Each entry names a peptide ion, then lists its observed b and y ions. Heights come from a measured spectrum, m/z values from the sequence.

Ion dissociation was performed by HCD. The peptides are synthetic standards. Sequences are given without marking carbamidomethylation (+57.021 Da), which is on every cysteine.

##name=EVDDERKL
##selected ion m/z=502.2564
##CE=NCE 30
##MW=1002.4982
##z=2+
mass/charge;INTENSITY;annotation
775.394;100.0;y6
436.709;34.0;b7++
388.201;27.0;y6++
545.341;26.0;y4
660.367;21.0;y5
437.735;19.0;y7++
330.687;15.0;y5++
229.118;14.0;b2
416.298;14.0;y3
874.463;6.0;y7
132.102;5.0;y1
273.174;5.0;y4++
872.411;5.0;b7
260.197;3.0;y2

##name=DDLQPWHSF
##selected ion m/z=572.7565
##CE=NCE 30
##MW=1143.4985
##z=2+
mass/charge;INTENSITY;annotation
673.309;100.0;y5
390.177;44.0;y3
344.145;35.0;b3
231.061;31.0;b2
576.257;8.0;y4
472.204;6.0;b4
801.368;5.0;y6
253.118;4.0;y2
914.452;4.0;y7
166.086;2.0;y1
337.158;2.0;y5++
490.217;1.0;b8++

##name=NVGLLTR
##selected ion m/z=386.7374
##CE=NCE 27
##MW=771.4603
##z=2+
mass/charge;INTENSITY;annotation
559.356;100.0;y5
214.119;13.0;b2
389.251;7.0;y3
502.335;5.0;y4
276.167;4.0;y2
175.119;3.0;y1
271.140;3.0;b3
658.425;2.0;y6

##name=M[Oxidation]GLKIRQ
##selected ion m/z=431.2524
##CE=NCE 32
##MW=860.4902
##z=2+
mass/charge;INTENSITY;annotation
544.357;100.0;y4
416.262;85.0;y3
714.462;49.0;y6
657.441;36.0;y5
205.064;34.0;b2
357.735;32.0;y6++
303.178;29.0;y2
147.076;28.0;y1
318.148;24.0;b3
272.682;12.0;y4++
329.224;12.0;y5++

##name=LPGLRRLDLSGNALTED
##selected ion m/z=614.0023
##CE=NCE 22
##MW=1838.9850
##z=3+
mass/charge;INTENSITY;annotation
738.936;100.0;b14++
789.460;82.0;b15++
682.394;36.0;b13++
853.981;23.0;b16++
364.135;21.0;y3
263.087;18.0;y2
134.045;11.0;y1
646.875;6.0;b12++
477.219;2.0;y4
461.285;1.0;b8++

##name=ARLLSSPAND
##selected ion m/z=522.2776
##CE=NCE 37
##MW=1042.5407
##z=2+
mass/charge;INTENSITY;annotation
628.378;100.0;b6
796.468;66.0;b8
248.088;36.0;y2
416.178;17.0;y4
454.314;17.0;b4
541.346;12.0;b5
134.045;7.0;y1
228.146;6.0;b2
910.510;5.0;b9
341.230;4.0;b3
363.219;4.0;b7++
314.692;2.0;b6++
319.125;2.0;y3
503.210;2.0;y5
725.430;2.0;b7

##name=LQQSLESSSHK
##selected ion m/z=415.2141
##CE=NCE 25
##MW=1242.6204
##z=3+
mass/charge;INTENSITY;annotation
545.268;100.0;y5
674.310;51.0;y6
242.150;41.0;b2
501.746;37.0;y9++
457.241;31.0;b4
458.236;28.0;y4
273.138;24.0;y5++
565.775;19.0;y10++
437.717;16.0;y8++
874.427;14.0;y8
371.204;11.0;y3
370.208;10.0;b3
570.325;10.0;b5
787.394;10.0;y7
147.113;9.0;y1
284.172;8.0;y2
337.659;6.0;y6++
394.201;6.0;y7++
549.265;4.0;b10++
699.367;3.0;b6
229.622;1.0;y4++

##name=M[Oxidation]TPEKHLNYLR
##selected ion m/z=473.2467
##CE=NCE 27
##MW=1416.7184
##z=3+
mass/charge;INTENSITY;annotation
585.325;100.0;y9++
249.090;16.0;b2
565.309;15.0;y4
472.277;14.0;y7++
408.230;10.0;y6++
635.849;10.0;y10++
678.393;10.0;y5
815.452;10.0;y6
451.266;7.0;y3
536.799;5.0;y8++
175.119;4.0;y1
288.203;2.0;y2
339.700;2.0;y5++
943.547;2.0;y7

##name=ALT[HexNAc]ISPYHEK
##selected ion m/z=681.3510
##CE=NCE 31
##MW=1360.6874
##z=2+
mass/charge;INTENSITY;annotation
760.362;100.0;y6
673.330;99.0;y5
873.446;31.0;y7
413.214;30.0;y3
185.128;25.0;b2
147.113;5.0;y1

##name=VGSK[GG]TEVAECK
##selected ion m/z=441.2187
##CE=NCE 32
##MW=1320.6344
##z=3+
mass/charge;INTENSITY;annotation
507.223;100.0;y4
307.143;79.0;y2
606.292;42.0;y5
716.357;25.0;b6
836.382;25.0;y7
436.186;18.0;y3
735.334;17.0;y6
147.113;13.0;y1
157.097;9.0;b2
587.315;6.0;b5
583.280;5.0;y9++